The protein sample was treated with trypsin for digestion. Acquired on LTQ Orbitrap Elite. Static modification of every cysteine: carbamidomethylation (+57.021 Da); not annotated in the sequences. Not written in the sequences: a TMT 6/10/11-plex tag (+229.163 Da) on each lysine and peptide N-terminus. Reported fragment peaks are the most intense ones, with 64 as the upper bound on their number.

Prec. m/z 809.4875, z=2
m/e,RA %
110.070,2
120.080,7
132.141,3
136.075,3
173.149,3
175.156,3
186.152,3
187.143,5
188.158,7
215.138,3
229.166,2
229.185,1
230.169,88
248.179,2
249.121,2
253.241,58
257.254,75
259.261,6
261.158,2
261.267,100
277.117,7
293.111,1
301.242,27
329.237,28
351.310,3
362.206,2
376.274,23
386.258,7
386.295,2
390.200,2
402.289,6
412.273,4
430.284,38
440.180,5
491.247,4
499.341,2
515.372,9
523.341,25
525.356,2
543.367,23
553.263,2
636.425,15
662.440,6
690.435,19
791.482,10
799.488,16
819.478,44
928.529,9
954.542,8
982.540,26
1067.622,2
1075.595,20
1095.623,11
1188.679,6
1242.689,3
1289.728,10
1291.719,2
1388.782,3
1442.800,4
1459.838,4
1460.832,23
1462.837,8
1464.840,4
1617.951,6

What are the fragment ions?
| m/z | ion |
|---|---|
| 376.274 | y1 |
| 523.341 | y2 |
| 636.425 | y3 |
| 799.488 | y4 |
| 928.529 | y5 |
| 1075.595 | y6 |
| 1188.679 | y7 |
| 1289.728 | y8 |
| 329.237 | b1 |
| 430.284 | b2 |
| 543.367 | b3 |
| 690.435 | b4 |
| 819.478 | b5 |
| 982.540 | b6 |
| 1095.623 | b7 |
| 1242.689 | b8 |
| 412.273 | b2-H2O |
| 525.356 | b3-H2O |
| 301.242 | a1 |
| 402.289 | a2 |
| 515.372 | a3 |
| 662.440 | a4 |
| 791.482 | a5 |
| 954.542 | a6 |
| 1067.622 | a7 |
| 1617.951 | prec |
| 187.143 | internal TI-CO |
| 215.138 | internal TI |
| 249.121 | internal FE-CO |
| 261.158 | internal IF |
| 277.117 | internal FE |
| 293.111 | internal EY |
| 362.206 | internal TIF |
| 390.200 | internal IFE |
| 440.180 | internal FEY |
| 491.247 | internal TIFE |
| 553.263 | internal IFEY |
| 120.080 | F immonium |
| 136.075 | Y immonium |
| 230.169 | intact tag |

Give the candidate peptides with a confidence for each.
VTIFEYLFK
Assignment confidence: 99%